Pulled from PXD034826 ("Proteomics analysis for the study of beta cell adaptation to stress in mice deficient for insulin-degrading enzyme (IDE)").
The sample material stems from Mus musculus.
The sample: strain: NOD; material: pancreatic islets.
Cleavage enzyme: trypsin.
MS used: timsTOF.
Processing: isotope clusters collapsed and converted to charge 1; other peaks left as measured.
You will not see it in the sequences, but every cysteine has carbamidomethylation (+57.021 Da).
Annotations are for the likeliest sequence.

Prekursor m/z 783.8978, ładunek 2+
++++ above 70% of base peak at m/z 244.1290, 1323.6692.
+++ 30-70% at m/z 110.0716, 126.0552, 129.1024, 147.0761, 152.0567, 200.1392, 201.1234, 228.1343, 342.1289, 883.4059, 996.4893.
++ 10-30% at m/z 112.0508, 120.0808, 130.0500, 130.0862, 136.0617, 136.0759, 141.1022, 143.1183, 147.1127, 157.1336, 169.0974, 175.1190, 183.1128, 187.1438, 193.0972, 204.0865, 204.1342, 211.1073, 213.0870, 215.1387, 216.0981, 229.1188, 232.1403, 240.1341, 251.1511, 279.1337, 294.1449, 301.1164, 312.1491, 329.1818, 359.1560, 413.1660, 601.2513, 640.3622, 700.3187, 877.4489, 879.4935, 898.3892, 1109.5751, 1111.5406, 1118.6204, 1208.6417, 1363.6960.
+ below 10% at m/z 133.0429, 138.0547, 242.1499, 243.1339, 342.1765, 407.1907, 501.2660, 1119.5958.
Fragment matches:
mz,ion
244.13,y2
1323.67,b11
996.49,b8
342.13,y3-NH3
147.08,y1
883.41,b7
110.07,immonium H
120.08,immonium F
130.05,y1-NH3
1109.58,b9
359.16,y3
1208.64,b10
Candidates, best first:
1. SRFPEHELIVDPQ (90%)
2. SFRPEHELIVDPQ (10%)
The peaks leave doubt about the order of one residue pair.
Precursor error: -1.8 ppm
Share of listed intensity explained: 32%
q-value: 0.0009
Measured neutral mass: 1565.781 Da
Peptide ends: one end was not made by the enzyme
Residues the ladder does not order: S1-E7